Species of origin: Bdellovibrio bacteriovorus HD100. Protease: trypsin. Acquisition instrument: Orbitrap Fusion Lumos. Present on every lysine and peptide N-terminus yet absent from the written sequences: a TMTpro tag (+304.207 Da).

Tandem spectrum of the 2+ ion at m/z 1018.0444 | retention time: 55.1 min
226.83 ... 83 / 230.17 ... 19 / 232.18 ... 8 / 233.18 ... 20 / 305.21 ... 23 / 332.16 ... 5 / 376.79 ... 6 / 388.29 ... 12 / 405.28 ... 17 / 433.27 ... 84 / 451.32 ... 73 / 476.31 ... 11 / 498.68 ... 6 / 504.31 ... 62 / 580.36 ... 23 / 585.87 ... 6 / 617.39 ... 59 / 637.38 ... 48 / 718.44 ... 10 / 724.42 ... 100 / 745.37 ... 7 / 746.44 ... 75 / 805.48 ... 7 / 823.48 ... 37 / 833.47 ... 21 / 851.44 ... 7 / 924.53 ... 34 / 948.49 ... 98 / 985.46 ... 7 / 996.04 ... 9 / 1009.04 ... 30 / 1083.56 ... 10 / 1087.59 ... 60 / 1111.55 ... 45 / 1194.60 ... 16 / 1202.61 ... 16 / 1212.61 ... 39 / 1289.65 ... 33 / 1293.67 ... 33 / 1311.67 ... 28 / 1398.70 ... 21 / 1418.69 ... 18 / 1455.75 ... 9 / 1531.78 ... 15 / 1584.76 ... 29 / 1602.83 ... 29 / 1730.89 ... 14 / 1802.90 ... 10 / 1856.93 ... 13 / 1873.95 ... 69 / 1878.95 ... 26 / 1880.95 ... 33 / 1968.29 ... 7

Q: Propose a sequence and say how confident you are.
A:
1. QALESDYTVSGEK, secure

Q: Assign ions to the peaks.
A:
- 451.32: y(1) +K
- 580.36: y(2) +E
- 637.38: y(3) +G
- 724.42: y(4) +S
- 823.48: y(5) +V
- 924.53: y(6) +T
- 1087.59: y(7) +Y
- 1202.61: y(8) +D
- 1289.65: y(9) +S
- 1418.69: y(10) +E
- 1531.78: y(11) +L
- 1602.83: y(12) +A
- 433.27: b(1) +Q
- 504.31: b(2) +A
- 617.39: b(3) +L
- 746.44: b(4) +E
- 833.47: b(5) +S
- 948.49: b(6) +D
- 1111.55: b(7) +Y
- 1212.61: b(8) +T
- 1311.67: b(9) +V
- 1398.70: b(10) +S
- 1584.76: b(12) +GE
- 805.48: y(5)-18
- 1194.60: b(8)-18
- 1293.67: b(9)-18
- 405.28: a(1)
- 476.31: a(2)
- 718.44: a(4)
- 1083.56: a(7)
- 1009.04: p-18(2+)
- 305.21: cleaved tag

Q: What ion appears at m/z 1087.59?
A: The ion at m/z 1087.59 is y(7), corresponding to the last 7 residues (YTVSGEK), charge 1+.

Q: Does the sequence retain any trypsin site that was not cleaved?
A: No, none.

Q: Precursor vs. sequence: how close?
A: The m/z calculates to 1018.0456, so the error is -1.2 ppm.